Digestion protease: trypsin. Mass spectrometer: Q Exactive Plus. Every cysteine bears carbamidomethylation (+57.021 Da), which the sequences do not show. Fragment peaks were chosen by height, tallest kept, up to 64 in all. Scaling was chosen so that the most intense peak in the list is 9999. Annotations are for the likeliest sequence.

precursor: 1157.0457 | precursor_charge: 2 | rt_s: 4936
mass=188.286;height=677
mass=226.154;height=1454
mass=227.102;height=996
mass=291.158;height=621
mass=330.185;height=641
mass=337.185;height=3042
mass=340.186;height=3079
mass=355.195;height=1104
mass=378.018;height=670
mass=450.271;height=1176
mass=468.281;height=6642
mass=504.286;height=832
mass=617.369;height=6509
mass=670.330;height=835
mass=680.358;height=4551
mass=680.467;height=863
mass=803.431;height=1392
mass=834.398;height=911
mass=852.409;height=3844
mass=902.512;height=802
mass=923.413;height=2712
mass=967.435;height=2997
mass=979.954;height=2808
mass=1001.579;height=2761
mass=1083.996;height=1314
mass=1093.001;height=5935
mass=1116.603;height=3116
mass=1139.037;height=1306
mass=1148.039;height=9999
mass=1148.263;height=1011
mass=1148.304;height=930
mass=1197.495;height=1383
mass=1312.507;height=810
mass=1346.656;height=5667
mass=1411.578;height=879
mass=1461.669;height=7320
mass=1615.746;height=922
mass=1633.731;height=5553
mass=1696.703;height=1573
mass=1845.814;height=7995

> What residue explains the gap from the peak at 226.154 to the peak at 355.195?
Difference 129.041, in line with glutamate (E) (residue mass 129.043).

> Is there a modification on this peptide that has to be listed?
Yep: deamidation on N9.

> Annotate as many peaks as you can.
504.29	y4
617.37	y5 +I
803.43	y7 +AD
902.51	y8 +V
1001.58	y9 +V
1116.60	y10 +D
1346.66	y12 +DD
1461.67	y13 +N[+0.9840]
1633.73	y15 +GD
1845.81	y17 +PD
923.41	y17++
979.95	y18++ +L
1093.00	y20++ +PE
226.15	b2 +KP
355.20	b3 +E
468.28	b4 +L
680.36	b6 +PD
852.41	b8 +GD
967.44	b9 +N[+0.9840]
1197.50	b11 +DD
1312.51	b12 +D
1411.58	b13 +V
1696.70	b16 +VAD
1084.00	b20++
1615.75	y15-H2O
337.19	b3-H2O
450.27	b4-H2O
834.40	b8-H2O
1148.04	parent-H2O++
227.10	internal PE
340.19	internal PEL

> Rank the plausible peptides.
KPELPDGDN[+0.9840]DDDVVADISNRK (very strong)

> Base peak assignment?
At m/z 1148.039: parent-H2O++, corresponding to the whole peptide after loss of water.

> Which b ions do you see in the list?
b2, b3, b4, b6, b8, b9, b11, b12, b13, b16 and b20.